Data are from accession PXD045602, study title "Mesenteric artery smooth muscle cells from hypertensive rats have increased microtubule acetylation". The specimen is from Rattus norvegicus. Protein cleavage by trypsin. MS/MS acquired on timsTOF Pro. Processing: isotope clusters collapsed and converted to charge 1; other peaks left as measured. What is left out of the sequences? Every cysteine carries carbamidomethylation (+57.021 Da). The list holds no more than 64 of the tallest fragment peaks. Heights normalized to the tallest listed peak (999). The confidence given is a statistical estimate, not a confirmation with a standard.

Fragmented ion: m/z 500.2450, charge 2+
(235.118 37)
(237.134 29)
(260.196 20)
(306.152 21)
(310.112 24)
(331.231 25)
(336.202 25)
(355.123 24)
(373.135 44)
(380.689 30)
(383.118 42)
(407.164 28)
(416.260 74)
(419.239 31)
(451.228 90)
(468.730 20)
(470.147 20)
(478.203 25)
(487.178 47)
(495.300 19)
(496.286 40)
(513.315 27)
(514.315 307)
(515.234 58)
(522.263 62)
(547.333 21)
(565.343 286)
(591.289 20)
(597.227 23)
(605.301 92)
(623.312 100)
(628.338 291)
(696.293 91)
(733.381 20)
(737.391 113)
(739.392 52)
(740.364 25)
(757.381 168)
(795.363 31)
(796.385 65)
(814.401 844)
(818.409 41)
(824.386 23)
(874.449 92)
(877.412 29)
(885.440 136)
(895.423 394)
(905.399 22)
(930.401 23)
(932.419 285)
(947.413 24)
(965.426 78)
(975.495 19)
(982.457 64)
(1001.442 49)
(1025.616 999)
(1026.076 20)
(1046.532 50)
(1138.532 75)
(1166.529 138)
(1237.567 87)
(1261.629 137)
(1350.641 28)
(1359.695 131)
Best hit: NAGEDPGLAR
Estimated probability: 99%
Runners-up: n/a
Modified residues: none
Theoretical neutral mass: 998.4781 Da
Precursor mass error: -2.7 ppm
Organism: Homo sapiens
Measured neutral mass: 998.475 Da
Peptide ends: one end was not made by the enzyme
Order not shown by the fragments: G7-R10
Fragment annotation:
| m/z | ion |
|---|---|
| 355.123 | b4-NH3 |
| 373.135 | AGED internal |
| 416.260 | y4 |
| 470.147 | b5-NH3 |
| 487.178 | b5 |
| 496.286 | y5-NH3 |
| 513.315 | y5 |
| 628.338 | y6 |
| 757.381 | y7 |
| 796.385 | y8-H2O |
| 814.401 | y8 |
| 885.440 | y9 |